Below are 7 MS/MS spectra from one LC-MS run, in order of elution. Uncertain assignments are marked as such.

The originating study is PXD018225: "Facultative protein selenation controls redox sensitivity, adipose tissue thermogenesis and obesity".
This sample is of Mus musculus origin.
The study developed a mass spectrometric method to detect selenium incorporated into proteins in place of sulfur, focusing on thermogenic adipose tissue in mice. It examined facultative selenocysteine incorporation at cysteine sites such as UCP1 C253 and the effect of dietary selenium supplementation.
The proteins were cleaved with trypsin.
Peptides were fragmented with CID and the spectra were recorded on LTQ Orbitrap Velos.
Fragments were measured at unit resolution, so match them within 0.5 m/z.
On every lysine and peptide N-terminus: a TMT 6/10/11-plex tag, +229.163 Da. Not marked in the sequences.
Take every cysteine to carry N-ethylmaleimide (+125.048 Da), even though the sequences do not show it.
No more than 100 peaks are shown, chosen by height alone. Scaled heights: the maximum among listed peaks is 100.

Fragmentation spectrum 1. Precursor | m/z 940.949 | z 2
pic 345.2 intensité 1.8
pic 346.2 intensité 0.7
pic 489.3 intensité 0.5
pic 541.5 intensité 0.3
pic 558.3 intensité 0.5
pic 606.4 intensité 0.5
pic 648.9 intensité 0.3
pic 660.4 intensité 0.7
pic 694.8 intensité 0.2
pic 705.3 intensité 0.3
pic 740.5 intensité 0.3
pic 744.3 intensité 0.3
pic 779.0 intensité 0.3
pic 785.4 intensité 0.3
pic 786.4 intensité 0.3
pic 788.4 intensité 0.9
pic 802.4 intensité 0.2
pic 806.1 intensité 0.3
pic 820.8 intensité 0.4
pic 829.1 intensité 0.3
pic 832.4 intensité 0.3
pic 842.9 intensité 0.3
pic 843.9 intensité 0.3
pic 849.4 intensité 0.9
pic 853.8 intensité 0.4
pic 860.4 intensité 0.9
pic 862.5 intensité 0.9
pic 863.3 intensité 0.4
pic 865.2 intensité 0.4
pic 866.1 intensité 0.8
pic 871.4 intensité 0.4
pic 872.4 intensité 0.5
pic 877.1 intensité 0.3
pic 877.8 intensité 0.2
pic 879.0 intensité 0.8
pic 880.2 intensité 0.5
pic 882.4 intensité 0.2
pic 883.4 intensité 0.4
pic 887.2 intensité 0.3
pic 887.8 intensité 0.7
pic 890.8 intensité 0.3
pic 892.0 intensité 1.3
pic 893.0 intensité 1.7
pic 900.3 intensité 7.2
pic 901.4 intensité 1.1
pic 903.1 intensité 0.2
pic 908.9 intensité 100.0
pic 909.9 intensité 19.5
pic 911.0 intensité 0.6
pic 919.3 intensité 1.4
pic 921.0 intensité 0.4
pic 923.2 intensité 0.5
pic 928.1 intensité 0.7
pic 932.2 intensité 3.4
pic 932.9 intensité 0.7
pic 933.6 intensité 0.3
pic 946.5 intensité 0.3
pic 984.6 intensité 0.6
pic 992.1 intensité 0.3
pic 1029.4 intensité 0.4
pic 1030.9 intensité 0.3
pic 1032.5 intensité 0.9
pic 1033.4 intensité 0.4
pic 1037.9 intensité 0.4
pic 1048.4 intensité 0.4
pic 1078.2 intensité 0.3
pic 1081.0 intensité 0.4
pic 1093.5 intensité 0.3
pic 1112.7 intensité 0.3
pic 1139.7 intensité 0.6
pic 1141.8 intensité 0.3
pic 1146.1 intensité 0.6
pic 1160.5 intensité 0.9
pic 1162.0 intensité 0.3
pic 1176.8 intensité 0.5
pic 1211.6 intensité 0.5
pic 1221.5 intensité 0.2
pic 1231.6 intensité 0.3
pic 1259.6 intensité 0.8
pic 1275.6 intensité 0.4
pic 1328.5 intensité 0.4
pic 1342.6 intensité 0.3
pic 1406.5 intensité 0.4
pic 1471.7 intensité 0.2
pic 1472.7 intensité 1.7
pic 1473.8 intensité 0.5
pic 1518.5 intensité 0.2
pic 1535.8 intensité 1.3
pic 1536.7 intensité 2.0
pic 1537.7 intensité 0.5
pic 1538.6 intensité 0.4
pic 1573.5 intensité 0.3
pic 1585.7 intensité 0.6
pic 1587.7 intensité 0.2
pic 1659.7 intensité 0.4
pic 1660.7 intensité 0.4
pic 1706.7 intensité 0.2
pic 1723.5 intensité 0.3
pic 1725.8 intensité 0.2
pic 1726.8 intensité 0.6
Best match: DGSGNQMLQVM(+15.99)ENGR
Confidence: 50%
Lower-ranked matches: DGSGNQM(+15.99)LQVMENGR (5%)
The fragments leave the site open.
Fragment annotation for the first candidate: 932.2 parent-H2O 2+

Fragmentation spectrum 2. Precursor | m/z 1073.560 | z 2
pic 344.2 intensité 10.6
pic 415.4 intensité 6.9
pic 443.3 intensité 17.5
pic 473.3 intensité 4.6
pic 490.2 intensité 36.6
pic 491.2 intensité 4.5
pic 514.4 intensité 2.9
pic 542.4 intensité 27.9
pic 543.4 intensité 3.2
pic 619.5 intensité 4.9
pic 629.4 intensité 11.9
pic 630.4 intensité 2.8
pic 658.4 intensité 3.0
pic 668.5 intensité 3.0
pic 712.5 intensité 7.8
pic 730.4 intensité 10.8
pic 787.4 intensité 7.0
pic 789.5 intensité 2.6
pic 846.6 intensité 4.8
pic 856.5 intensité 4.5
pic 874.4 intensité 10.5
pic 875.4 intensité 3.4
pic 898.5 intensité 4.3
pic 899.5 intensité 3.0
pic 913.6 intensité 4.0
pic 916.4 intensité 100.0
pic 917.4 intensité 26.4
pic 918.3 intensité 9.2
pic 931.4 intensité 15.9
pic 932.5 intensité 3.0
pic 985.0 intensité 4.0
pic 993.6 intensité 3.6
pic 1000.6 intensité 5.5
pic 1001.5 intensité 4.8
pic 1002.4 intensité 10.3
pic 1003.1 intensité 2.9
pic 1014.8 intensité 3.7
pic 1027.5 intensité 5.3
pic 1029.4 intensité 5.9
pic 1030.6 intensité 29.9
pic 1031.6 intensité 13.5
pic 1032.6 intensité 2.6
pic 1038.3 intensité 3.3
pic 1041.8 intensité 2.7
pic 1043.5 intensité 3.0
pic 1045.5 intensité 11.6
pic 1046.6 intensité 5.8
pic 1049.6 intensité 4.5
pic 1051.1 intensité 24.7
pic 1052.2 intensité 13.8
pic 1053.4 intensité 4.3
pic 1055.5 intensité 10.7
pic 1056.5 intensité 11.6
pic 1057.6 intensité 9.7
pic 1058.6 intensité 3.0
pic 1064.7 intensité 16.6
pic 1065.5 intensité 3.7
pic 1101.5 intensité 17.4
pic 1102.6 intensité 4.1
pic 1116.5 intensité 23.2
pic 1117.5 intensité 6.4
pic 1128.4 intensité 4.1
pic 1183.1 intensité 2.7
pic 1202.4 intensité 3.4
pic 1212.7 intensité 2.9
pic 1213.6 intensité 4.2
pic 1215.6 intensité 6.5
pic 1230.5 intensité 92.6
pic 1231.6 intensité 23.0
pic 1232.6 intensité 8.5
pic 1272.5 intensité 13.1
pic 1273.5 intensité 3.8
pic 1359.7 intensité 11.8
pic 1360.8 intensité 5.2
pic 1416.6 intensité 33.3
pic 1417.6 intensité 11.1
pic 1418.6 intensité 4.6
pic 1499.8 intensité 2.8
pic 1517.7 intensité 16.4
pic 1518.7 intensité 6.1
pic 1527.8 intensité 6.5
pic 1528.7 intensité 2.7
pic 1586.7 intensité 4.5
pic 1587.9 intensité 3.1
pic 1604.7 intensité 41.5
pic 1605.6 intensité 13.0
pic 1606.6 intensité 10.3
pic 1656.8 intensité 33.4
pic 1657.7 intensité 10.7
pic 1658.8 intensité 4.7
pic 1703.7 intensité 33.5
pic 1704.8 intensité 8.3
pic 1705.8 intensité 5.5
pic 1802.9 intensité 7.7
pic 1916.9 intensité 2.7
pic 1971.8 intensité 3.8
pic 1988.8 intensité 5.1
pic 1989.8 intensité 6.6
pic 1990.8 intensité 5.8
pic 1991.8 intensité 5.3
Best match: NVVSTGSGVAEPSLEPSMR
Confidence: 99%
Lower-ranked matches: none
Mods: only the fixed ones
Elemental formula: C87[13C]4H153N24[15N]O32S
Explained intensity: 78%
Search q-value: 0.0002
Fragment annotation: 344.2 b1, 443.3 b2, 473.3 y4-NH3, 490.2 y4, 491.2 y4 isotope, 514.4 a3, 542.4 b3, 543.4 b3 isotope, 629.4 b4, 630.4 b4 isotope, 712.5 b5-H2O, 730.4 b5, 787.4 b6, 846.6 a7, 856.5 b7-H2O, 874.4 b7, 875.4 b7 isotope, 898.5 y8-H2O, 899.5 y8-H2O isotope, 913.6 b8-H2O, 916.4 y8, 917.4 y8 isotope, 931.4 b8, 932.5 b8 isotope, 1027.5 y9-H2O, 1030.6 b9, 1031.6 b9 isotope, 1045.5 y9, 1046.6 y9 isotope, 1064.7 parent-H2O 2+, 1101.5 b10, 1102.6 b10 isotope, 1116.5 y10, 1117.5 y10 isotope, 1212.7 b11-H2O, 1213.6 b11-NH3, 1215.6 y11, 1230.5 b11, 1231.6 b11 isotope, 1272.5 y12, 1273.5 y12 isotope, 1359.7 y13, 1360.8 y13 isotope, 1416.6 y14, 1417.6 y14 isotope, 1517.7 y15, 1518.7 y15 isotope, 1527.8 b14, 1528.7 b14 isotope, 1586.7 y16-H2O, 1587.9 y16-H2O isotope, 1604.7 y16, 1605.6 y16 isotope, 1656.8 b15, 1657.7 b15 isotope, 1703.7 y17, 1704.8 y17 isotope, 1802.9 y18, 1971.8 b18

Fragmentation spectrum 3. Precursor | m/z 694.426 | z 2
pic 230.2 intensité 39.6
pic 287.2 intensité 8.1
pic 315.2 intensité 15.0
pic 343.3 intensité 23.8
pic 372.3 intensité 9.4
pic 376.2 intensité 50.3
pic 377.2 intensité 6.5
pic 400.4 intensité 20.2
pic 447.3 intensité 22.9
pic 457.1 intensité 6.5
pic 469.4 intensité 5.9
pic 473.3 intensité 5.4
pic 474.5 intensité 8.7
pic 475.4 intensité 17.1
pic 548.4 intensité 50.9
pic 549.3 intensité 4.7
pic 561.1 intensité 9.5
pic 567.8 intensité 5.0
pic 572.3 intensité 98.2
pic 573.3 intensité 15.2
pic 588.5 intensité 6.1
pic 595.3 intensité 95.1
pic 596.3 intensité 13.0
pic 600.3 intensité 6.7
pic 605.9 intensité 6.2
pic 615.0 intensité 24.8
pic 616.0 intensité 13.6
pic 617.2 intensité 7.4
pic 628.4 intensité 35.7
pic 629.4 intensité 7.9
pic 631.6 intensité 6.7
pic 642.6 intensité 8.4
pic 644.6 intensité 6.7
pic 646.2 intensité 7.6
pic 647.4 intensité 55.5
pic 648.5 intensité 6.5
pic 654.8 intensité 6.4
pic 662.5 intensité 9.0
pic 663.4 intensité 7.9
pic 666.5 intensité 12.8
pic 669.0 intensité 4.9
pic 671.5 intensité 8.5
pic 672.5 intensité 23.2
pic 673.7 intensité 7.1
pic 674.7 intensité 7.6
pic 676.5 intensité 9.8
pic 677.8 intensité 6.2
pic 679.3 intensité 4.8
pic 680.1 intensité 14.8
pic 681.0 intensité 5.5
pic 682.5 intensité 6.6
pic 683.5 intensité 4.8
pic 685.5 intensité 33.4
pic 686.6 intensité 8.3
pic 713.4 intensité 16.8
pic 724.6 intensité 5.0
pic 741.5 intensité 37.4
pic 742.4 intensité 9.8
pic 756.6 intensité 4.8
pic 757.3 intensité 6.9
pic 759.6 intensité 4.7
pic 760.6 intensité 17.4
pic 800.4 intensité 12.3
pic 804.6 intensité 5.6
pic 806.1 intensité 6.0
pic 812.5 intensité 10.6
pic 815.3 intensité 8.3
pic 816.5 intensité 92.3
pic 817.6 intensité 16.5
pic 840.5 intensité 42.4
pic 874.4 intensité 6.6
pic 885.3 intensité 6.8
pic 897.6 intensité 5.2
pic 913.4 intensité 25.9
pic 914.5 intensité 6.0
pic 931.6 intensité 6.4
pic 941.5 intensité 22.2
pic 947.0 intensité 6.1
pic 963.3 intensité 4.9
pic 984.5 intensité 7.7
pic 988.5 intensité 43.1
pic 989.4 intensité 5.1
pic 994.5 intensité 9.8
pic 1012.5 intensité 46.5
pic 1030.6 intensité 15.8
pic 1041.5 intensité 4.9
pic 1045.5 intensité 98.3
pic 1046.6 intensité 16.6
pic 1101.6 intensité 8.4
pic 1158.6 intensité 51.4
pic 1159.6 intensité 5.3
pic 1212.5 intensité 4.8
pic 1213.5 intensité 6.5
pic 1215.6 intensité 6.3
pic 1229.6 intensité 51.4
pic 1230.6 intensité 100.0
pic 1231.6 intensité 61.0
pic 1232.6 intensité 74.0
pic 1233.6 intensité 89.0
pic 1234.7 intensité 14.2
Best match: IGCIVTAK
Confidence: 99%
Lower-ranked matches: none
Mods: only the fixed ones
Elemental formula: C57[13C]8H112N12[15N]2O16S
Explained intensity: 35%
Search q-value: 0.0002
Fragment annotation: 315.2 a1, 343.3 b1, 372.3 a2, 376.2 y1, 377.2 y1 isotope, 400.4 b2, 447.3 y2, 548.4 y3, 549.3 y3 isotope, 600.3 a3, 628.4 b3, 647.4 y4, 648.5 y4 isotope, 685.5 parent-H2O 2+, 713.4 a4, 741.5 b4, 742.4 b4 isotope, 760.6 y5, 840.5 b5, 941.5 b6, 984.5 a7, 988.5 y6, 989.4 y6 isotope, 994.5 b7-H2O, 1012.5 b7, 1045.5 y7, 1046.6 y7 isotope

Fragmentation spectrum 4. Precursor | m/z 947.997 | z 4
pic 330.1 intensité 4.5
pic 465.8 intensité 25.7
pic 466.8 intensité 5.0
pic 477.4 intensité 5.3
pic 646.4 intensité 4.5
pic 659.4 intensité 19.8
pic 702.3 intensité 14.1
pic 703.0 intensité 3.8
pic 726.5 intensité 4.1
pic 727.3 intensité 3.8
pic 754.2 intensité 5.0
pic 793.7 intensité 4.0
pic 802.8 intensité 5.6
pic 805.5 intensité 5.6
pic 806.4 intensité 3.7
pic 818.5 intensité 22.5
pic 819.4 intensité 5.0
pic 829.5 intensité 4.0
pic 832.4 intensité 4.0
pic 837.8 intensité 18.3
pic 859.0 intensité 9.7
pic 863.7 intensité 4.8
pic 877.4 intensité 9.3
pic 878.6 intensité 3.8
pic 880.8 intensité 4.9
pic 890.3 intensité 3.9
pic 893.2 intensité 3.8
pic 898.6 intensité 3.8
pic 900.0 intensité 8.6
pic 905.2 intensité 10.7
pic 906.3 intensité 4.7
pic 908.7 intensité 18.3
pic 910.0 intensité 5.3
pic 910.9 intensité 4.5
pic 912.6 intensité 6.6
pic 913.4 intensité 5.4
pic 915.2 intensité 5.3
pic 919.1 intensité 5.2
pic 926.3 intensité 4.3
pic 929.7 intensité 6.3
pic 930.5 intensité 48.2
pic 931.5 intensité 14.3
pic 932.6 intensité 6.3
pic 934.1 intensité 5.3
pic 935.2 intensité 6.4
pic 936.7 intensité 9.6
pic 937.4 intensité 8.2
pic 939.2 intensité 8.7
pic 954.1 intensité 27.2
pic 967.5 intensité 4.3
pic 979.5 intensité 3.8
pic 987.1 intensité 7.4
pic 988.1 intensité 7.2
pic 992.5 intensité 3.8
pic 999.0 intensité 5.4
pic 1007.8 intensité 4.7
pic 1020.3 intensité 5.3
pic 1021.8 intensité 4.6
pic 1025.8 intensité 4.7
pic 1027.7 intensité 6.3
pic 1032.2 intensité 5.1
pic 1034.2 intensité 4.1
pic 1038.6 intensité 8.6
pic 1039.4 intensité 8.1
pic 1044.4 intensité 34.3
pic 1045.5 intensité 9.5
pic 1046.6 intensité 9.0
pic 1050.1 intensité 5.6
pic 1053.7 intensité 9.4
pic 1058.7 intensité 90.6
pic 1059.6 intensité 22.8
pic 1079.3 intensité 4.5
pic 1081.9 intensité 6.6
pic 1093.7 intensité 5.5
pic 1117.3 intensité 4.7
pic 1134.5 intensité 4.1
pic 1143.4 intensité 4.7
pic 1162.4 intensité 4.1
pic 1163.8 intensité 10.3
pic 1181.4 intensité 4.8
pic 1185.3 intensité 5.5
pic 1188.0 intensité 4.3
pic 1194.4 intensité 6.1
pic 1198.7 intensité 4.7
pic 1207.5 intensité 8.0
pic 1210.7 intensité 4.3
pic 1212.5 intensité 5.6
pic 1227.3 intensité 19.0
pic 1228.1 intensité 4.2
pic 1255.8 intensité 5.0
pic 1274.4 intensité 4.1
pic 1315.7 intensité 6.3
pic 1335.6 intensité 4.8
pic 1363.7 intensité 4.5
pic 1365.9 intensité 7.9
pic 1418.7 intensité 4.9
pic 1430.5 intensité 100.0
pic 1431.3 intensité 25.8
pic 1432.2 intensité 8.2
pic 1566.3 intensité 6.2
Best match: TVTDVSTIDGNAAELVSGRPLSDTTEPSSPEGK
Confidence: 90%
Lower-ranked matches: none
Mods: only the fixed ones
Elemental formula: C154[13C]8H268N40[15N]2O61
Explained intensity: 40%
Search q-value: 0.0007
Fragment annotation: 465.8 y7 2+, 646.4 b4, 659.4 y4, 832.4 b6, 837.8 y14 2+, 859.0 b15 2+, 908.7 b16 2+, 912.6 y7-H2O, 930.5 y7, 931.5 y7 isotope, 1058.7 b19 2+, 1093.7 y19 2+, 1163.8 b21 2+, 1207.5 b22 2+, 1365.9 b25 2+, 1430.5 b26 2+

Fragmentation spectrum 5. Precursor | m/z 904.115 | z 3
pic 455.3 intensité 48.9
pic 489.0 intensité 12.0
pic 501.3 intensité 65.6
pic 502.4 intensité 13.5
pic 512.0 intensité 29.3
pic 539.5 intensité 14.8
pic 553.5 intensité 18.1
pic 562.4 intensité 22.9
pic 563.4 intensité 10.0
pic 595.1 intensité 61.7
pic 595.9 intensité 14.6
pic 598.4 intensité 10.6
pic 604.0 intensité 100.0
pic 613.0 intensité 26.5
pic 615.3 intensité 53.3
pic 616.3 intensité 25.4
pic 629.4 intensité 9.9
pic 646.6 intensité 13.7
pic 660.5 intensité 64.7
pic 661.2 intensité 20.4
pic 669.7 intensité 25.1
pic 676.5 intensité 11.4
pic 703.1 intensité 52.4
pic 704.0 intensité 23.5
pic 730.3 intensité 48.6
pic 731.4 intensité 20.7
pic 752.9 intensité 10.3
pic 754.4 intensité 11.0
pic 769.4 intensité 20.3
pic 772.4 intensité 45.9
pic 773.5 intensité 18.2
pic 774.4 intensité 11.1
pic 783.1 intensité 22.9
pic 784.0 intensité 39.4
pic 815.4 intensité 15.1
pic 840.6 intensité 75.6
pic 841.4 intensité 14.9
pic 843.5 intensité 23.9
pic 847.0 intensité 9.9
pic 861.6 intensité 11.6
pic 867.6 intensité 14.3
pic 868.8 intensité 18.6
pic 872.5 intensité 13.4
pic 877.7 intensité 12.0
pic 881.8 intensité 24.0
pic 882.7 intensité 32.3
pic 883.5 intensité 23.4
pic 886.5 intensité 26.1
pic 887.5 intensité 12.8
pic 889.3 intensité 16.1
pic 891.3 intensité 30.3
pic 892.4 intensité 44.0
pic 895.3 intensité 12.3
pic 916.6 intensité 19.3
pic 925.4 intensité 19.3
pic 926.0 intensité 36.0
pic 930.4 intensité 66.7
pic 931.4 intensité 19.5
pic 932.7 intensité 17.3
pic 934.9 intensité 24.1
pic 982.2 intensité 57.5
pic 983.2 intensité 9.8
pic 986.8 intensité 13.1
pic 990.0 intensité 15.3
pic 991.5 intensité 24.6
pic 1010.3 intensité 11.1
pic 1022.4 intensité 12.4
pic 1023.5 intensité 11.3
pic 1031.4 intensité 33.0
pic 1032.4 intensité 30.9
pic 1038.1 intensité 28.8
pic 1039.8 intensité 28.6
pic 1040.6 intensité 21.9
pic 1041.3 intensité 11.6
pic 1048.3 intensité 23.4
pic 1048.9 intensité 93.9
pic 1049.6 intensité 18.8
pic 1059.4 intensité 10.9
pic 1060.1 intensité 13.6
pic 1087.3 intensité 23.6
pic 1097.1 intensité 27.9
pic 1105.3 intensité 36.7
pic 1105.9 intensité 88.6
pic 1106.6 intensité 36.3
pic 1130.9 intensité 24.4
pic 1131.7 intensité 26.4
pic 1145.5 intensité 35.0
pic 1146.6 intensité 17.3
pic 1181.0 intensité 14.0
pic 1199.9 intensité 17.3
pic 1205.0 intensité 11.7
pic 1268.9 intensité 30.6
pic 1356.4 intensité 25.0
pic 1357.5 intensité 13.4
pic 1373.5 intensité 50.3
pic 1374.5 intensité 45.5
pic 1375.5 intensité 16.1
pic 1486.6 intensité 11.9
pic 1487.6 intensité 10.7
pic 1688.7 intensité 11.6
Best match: FYTMHLTTLCNTSLDNPTQR
Confidence: 99%
Lower-ranked matches: none
Mods: only the fixed ones
Elemental formula: C115[13C]4H185N30[15N]O37S2
Explained intensity: 41%
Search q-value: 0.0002
Fragment annotation: 455.3 b5 2+, 501.3 y4, 502.4 y4 isotope, 512.0 b6 2+, 562.4 b7 2+, 613.0 b8 2+, 615.3 y5, 616.3 y5 isotope, 730.3 y6, 731.4 y6 isotope, 754.4 b4-H2O, 772.4 b4, 773.5 b4 isotope, 840.6 b11 2+, 843.5 y7, 891.3 b12 2+ or b5-H2O, 930.4 y8, 931.4 y8 isotope, 1022.4 b6, 1031.4 y9, 1048.9 b15 2+, 1105.9 b16 2+, 1145.5 y10, 1146.6 y10 isotope, 1268.9 b19 2+, 1373.5 y11, 1374.5 y11 isotope, 1486.6 y12, 1487.6 y12 isotope, 1688.7 y14

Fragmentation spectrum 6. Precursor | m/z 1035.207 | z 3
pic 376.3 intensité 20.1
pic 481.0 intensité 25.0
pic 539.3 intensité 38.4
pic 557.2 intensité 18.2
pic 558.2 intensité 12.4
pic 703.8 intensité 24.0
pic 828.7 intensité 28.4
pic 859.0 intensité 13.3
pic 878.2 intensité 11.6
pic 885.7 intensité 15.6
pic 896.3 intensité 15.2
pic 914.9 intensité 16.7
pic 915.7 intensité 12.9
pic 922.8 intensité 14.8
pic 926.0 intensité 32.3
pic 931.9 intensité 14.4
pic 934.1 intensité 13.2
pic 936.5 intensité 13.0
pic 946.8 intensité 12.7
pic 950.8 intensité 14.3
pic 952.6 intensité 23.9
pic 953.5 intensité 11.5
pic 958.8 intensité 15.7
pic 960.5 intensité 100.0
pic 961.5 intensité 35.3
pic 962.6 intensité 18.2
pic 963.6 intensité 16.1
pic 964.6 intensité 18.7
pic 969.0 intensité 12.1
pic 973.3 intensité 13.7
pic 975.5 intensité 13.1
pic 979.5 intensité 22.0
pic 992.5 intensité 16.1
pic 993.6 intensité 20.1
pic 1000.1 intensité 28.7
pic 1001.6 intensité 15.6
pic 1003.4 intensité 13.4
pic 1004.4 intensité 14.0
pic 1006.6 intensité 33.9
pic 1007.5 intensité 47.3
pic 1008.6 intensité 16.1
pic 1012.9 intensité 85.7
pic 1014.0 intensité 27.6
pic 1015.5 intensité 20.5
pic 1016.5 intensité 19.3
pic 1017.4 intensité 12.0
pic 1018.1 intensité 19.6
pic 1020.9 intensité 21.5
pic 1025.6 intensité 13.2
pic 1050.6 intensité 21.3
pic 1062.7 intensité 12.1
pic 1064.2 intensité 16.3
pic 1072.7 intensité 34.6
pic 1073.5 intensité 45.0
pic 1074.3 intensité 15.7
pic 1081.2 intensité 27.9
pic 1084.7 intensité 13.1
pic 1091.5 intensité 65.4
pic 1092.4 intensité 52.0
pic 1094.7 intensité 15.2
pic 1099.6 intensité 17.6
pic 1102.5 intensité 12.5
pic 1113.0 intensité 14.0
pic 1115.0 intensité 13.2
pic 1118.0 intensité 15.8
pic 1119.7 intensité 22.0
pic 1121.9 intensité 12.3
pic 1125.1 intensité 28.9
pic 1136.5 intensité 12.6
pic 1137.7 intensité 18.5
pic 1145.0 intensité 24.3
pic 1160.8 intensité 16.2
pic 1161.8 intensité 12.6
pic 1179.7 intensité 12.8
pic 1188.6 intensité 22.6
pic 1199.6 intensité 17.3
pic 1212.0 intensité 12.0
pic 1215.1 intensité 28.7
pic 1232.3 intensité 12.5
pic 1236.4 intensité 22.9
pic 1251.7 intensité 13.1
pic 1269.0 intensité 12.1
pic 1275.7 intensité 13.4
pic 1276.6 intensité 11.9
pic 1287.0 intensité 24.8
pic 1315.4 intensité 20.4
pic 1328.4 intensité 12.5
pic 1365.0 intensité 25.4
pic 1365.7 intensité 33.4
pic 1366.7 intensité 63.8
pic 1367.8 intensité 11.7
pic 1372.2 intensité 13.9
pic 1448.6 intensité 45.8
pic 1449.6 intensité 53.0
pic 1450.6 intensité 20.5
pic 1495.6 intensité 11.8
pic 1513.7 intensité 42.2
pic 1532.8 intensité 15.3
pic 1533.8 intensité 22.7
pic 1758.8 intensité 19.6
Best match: VYCENQPM(+15.99)LPIGLSDIPGEAMVK
Confidence: 90%
Lower-ranked matches: none
Mods: oxidation on M8
Elemental formula: C132[13C]8H225N29[15N]2O41S3
Explained intensity: 25%
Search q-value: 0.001
Fragment annotation: 376.3 y1, 828.7 y14 2+, 914.9 b13 2+, 958.8 y16 2+ or b14 2+, 960.5 y7, 961.5 y7 isotope, 1007.5 y17 2+, 1072.7 b16 2+, 1073.5 y8, 1074.3 y8 isotope, 1091.5 b6, 1092.4 b6 isotope, 1188.6 y9, 1275.7 y10, 1276.6 y10 isotope, 1448.6 b9

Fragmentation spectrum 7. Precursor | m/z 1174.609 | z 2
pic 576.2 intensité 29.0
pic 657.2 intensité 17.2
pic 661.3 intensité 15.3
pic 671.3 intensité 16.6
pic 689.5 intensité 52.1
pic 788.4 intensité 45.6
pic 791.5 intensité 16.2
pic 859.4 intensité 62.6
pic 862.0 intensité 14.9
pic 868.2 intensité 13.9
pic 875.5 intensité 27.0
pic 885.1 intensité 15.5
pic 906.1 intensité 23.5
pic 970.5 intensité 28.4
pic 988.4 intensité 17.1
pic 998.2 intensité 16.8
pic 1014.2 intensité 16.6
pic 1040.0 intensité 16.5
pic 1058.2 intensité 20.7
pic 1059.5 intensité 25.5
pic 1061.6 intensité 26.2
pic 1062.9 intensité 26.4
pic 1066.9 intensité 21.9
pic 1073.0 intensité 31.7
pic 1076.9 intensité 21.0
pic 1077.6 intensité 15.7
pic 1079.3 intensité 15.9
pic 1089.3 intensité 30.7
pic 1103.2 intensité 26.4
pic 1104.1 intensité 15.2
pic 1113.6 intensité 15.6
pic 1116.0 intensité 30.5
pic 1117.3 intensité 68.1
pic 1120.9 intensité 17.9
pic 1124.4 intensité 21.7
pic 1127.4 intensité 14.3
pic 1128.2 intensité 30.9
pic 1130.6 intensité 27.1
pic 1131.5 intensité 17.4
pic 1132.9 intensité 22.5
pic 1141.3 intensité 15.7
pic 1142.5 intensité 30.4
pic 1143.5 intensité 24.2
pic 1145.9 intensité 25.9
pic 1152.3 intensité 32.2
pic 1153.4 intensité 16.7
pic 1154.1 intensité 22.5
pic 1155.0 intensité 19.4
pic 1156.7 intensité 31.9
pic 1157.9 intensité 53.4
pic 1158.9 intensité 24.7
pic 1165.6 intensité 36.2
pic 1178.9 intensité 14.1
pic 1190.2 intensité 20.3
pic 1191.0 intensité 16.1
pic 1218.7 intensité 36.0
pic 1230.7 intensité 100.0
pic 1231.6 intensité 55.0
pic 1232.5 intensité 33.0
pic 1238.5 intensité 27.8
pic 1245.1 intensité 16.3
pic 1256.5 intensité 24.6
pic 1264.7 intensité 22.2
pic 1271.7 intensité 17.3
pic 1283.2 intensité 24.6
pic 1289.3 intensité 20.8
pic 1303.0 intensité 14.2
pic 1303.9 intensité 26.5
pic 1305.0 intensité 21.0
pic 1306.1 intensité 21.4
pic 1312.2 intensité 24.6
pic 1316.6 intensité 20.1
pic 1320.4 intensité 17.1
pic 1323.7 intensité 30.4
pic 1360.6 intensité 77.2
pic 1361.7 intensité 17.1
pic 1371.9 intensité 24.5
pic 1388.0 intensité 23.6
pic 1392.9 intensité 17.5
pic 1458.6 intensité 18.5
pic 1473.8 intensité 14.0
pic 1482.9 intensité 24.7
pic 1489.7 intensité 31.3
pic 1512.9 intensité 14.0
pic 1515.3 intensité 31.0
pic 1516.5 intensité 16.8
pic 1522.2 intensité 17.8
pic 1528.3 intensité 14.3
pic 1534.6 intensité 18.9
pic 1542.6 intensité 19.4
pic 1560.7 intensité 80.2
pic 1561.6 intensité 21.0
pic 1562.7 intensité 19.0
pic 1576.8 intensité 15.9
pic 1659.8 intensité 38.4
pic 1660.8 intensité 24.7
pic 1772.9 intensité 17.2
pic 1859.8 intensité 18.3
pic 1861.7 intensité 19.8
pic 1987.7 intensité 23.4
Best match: MGASLVSIETAAESSFLSYR
Confidence: 99%
Lower-ranked matches: none
Mods: only the fixed ones
Elemental formula: C100[13C]4H167N24[15N]O34S
Explained intensity: 35%
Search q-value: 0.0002
Fragment annotation: 576.2 b4, 661.3 a5, 671.3 b5-H2O, 689.5 b5, 788.4 b6, 859.4 y7, 875.5 b7, 970.5 b8-H2O, 988.4 y8, 1059.5 y9, 1130.6 y10, 1131.5 y10 isotope, 1165.6 parent-H2O 2+, 1218.7 b10, 1231.6 y11, 1232.5 y11 isotope, 1271.7 b11-H2O, 1360.6 y12, 1361.7 y12 isotope, 1473.8 y13, 1489.7 b13, 1560.7 y14, 1561.6 y14 isotope, 1576.8 b14, 1659.8 y15, 1660.8 y15 isotope, 1772.9 y16, 1859.8 y17